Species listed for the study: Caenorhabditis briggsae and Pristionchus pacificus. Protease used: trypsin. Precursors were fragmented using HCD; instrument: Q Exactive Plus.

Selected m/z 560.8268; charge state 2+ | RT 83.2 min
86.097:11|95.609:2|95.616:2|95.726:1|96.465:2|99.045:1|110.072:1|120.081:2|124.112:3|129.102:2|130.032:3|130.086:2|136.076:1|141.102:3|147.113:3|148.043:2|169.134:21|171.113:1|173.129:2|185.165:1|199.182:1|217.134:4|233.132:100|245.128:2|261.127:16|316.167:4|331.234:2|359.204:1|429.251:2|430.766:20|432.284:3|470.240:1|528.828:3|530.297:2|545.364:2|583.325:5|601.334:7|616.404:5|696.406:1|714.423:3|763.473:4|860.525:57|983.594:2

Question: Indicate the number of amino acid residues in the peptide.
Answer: Its length is 10 residues.

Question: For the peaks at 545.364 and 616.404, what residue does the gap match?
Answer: Difference 71.040, in line with alanine (A) (residue mass 71.037).

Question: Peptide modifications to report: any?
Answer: Yes, the peptide carries oxidation on M1.

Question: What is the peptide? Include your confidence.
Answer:
#1 M[+15.9949]IPFALTAIK	0.99

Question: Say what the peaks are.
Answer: 86.097: Imm-L/I, 120.081: Imm-F, 129.102: y1-18, 130.086: y1-17, 147.113: y1, 217.134: int(PF-28), 233.132: a2, 245.128: int(PF), 261.127: b2, 316.167: int(PFA), 331.234: y3, 429.251: int(IPFA), 430.766: y8^2, 432.284: y4, 528.828: p-64^2, 530.297: int(PFALT), 545.364: y5, 601.334: int(PFALTA), 616.404: y6, 763.473: y7, 860.525: y8